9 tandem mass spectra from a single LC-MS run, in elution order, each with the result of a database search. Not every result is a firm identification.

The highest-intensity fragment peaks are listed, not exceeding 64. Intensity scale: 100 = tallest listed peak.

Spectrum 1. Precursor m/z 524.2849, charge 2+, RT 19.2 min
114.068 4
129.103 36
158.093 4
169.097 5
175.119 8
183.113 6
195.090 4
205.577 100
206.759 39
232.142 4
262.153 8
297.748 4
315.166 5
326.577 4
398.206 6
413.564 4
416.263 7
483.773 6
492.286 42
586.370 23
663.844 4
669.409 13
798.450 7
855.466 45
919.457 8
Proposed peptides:
* KGEM(ox)GLALGR, 99%
Mods: oxidation on M4
Source protein: Probable transcription termination protein NusA (nusA, Q8U0M7)
Protein's organism: Pyrococcus furiosus
Precursor neutral mass: 1046.555 Da
Assigned peaks: 158.093 is y1-NH3; 169.097 is b2-NH3; 175.119 is y1; 232.142 is y2; 315.166 is b3; 398.206 is b4-CH4SO; 416.263 is y4; 492.286 is parent-CH4SO++; 586.370 is y6; 669.409 is y7-CH4SO; 798.450 is y8-CH4SO; 855.466 is y9-CH4SO; 919.457 is y9

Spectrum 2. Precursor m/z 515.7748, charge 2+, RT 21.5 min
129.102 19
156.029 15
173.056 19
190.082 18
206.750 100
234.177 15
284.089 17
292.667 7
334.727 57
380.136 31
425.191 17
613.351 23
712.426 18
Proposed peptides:
* KLIEEVENG, 90%
Mods: none
Precursor neutral mass: 1029.535 Da
Assigned peaks: 173.056 is y2-NH3; 190.082 is y2; 613.351 is b5; 712.426 is b6

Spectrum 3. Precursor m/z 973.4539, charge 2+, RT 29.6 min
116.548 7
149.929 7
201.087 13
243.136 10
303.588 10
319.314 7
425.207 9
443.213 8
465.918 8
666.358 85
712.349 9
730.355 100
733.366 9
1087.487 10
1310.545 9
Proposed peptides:
* EALEIM(ox)GVAGGGDPPGM(ox)NAK, 60%
Precursor neutral mass: 1944.893 Da
Assigned peaks: 201.087 is b2; 425.207 is b4-H2O; 443.213 is b4; 666.358 is y7-CH4SO; 730.355 is y7; 1087.487 is y12

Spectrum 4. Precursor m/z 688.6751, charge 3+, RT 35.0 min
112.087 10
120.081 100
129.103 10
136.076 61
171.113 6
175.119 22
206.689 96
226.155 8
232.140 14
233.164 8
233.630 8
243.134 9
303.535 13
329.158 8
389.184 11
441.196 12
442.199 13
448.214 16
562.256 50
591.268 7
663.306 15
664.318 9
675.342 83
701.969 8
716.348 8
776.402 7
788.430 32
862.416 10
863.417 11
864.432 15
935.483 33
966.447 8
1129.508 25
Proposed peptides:
* LGEDPKDPGGYFIINGSER, 90%
Mods: none
Source protein: DNA-directed RNA polymerase subunit beta (PF1564, Q8U0M3)
Protein's organism: Pyrococcus furiosus
Precursor neutral mass: 2063.003 Da
Assigned peaks: 112.087 is imm R-NH3; 120.081 is imm F; 136.076 is imm Y; 171.113 is b2; 175.119 is y1; 226.155 is int PK; 448.214 is y4; 562.256 is y5; 675.342 is y6; 788.430 is y7; 935.483 is y8; 966.447 is b10; 1129.508 is b11

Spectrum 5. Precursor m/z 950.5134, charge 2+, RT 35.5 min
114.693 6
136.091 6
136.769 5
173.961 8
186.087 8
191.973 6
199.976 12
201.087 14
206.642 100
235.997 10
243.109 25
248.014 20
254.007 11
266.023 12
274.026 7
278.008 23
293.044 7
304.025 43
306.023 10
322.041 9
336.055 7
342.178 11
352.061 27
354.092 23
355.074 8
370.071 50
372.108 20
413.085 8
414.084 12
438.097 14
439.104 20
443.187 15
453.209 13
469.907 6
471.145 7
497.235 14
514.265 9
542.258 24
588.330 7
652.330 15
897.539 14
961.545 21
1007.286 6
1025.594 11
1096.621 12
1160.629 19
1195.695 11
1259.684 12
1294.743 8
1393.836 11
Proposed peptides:
* AEGGQVVVAGAPLVTGTM(ox)VK, 90%
Mods: oxidation on M18
Source protein: Phosphoenolpyruvate synthase (ppsA, P42850)
Protein's organism: Pyrococcus furiosus
Precursor neutral mass: 1899.012 Da
Assigned peaks: 201.087 is b2; 443.187 is b5; 542.258 is b6; 588.330 is y6-CH4SO; 652.330 is y6; 897.539 is y9-CH4SO; 961.545 is y9; 1025.594 is y11-CH4SO; 1160.629 is y12; 1195.695 is y13-CH4SO; 1259.684 is y13; 1393.836 is y15-CH4SO

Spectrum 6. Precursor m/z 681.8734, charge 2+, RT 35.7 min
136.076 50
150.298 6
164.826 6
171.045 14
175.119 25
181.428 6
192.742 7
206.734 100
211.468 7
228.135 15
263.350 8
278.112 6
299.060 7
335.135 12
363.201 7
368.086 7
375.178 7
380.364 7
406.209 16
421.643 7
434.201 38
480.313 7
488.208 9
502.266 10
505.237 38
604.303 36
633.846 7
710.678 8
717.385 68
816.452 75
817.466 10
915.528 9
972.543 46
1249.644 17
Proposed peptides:
* IGGYGVVLVAGSDR, 99%
Mods: none
Source protein: S-layer protein (PFDSM3638_07005, A0A5C0XQN4)
Protein's organism: Pyrococcus furiosus
Precursor neutral mass: 1361.732 Da
Assigned peaks: 136.076 is imm Y; 175.119 is y1; 228.135 is b3; 278.112 is int GGY; 335.135 is int GGYG; 434.201 is y4; 488.208 is y5-NH3; 505.237 is y5; 604.303 is y6; 717.385 is y7; 816.452 is y8; 915.528 is y9; 972.543 is y10; 1249.644 is y13

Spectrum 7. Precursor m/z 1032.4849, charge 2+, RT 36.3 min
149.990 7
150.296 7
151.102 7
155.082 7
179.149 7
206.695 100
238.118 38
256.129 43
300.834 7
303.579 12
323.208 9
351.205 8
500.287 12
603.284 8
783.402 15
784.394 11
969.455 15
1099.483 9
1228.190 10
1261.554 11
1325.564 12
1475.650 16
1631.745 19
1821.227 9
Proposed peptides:
* GPTIGVDVYEGEPADM(ox)LER, 60%
Precursor neutral mass: 2062.955 Da
Assigned peaks: 155.082 is b2; 238.118 is b3-H2O; 256.129 is b3; 351.205 is b4-H2O; 783.402 is y7-CH4SO; 1325.564 is y11; 1631.745 is y15-CH4SO

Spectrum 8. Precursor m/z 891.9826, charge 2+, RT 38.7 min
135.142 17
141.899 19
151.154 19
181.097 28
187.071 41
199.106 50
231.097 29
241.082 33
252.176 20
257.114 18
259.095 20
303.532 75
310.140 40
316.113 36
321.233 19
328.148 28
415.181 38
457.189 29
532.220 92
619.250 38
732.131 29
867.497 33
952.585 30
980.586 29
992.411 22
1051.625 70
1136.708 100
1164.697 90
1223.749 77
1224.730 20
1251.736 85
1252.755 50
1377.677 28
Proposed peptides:
* IVIRGDNVLAISPTEEG, 90%
Mods: none
Source protein: Putative snRNP Sm-like protein (PF1542, Q8U0P4)
Protein's organism: Pyrococcus furiosus
Precursor neutral mass: 1781.951 Da
Assigned peaks: 187.071 is y2-H2O; 310.140 is int PTE-H2O; 316.113 is y3-H2O; 328.148 is int PTE; 415.181 is int SPTE; 457.189 is int PTEE; 532.220 is y5; 619.250 is y6; 867.497 is b8; 952.585 is a9; 980.586 is b9; 1051.625 is b10; 1136.708 is a11; 1164.697 is b11; 1251.736 is b12

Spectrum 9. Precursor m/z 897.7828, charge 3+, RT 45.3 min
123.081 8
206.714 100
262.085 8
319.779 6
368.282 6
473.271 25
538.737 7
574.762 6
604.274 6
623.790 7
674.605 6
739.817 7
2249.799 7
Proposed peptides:
* NM(ox)ITGASQADAAVLVVAATDGVM(ox)PQTK, 60%
Precursor neutral mass: 2690.327 Da
Assigned peaks: 262.085 is b2; 473.271 is y4; 604.274 is b6

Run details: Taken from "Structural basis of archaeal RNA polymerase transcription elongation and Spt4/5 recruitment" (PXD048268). Organism: Pyrococcus furiosus. Structure-function study of archaeal RNA polymerase and Spt4/5 in Pyrococcus furiosus. Affinity purification-mass spectrometry compared His-tagged RNA polymerase (rpoD-tagged strain) pulldowns with a His-tag-only control strain to identify interacting proteins, four replicates each. Conditions of this sample: strain: HisOnly; material: His-tag affinity eluate from cell lysate; genotype: plasmid expressing 6xHis-tag only; treatment: pulldown bait: His-tag only (control); time: 12 hours growth; medium: half-strength SME with yeast extract, peptone, pyruvate; setting: 95 °C, anaerobic. Proteolysis was carried out with trypsin. Mass spectrometer: Q Exactive HF.